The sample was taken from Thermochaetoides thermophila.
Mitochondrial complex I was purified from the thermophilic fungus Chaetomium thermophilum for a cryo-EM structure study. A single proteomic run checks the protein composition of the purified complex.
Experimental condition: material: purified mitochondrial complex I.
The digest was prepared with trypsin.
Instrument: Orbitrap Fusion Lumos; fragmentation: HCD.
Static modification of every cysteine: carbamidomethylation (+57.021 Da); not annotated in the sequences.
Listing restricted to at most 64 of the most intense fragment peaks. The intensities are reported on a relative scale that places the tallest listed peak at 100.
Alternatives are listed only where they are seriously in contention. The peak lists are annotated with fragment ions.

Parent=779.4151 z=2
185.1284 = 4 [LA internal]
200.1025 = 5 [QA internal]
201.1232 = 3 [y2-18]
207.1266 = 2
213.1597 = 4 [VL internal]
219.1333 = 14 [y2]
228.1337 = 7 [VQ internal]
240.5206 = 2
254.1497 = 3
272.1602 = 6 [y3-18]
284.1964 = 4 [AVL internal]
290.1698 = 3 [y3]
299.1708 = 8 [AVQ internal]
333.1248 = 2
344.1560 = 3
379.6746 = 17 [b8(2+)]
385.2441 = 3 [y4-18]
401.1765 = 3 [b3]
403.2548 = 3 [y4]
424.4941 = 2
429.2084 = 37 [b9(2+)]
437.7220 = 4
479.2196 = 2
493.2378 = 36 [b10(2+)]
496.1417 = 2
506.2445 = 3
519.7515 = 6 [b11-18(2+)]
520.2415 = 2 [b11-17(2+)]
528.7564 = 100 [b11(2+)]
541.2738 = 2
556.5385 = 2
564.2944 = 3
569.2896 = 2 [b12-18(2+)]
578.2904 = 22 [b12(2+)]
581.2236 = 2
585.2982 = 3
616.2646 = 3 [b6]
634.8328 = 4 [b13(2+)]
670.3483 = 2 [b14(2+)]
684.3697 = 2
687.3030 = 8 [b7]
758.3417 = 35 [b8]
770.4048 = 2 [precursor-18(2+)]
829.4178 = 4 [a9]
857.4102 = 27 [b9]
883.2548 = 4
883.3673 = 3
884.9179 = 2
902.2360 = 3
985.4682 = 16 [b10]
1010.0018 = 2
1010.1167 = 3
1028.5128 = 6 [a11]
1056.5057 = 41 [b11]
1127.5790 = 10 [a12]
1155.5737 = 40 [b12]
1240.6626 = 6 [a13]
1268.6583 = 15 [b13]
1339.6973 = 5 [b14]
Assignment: REDAGSAAVQAVLASL (99%)
Modified residues: none
Formula: C65H112N20O24
Bonds covered: 10 of 15
Protein match: Putative exocyst complex component sec10 protein (CTHT_0059750, G0SEU6)
Residues: 864-879
Neutral mass: 1556.816 Da
Stretches of unproven order: R1-D3, A4-S6, S15-L16